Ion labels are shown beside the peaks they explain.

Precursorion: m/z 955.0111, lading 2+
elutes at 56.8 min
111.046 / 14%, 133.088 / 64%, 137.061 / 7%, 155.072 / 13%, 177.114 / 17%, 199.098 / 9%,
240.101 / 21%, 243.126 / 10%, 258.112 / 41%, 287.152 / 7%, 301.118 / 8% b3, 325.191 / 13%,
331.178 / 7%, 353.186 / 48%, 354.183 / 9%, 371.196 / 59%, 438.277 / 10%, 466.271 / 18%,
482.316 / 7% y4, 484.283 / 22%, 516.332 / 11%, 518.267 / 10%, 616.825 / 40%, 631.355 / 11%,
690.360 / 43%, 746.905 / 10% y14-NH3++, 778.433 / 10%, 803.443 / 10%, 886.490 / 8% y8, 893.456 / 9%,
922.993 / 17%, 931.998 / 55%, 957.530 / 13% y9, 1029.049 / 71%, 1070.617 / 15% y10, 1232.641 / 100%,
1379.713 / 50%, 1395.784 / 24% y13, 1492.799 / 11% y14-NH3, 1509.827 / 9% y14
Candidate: ENGVNPDILAMTATPIPR
Posterior probability: 0.90
PTMs: none
Formula: C82H137N23O27S
Theoretical neutral mass: 1907.9775 Da
Intensity explained: 11%
Order not shown by the fragments: E1-G3, P6-I8, M11-T14, P15-R18

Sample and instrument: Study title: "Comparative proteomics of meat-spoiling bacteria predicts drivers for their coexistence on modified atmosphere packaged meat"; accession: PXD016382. Experimental condition: material: bacterial cells; medium: meat simulation medium; time: exponential growth phase. The digesting enzyme was trypsin. Mass spectrometer Q Exactive HF-X, fragmentation HCD.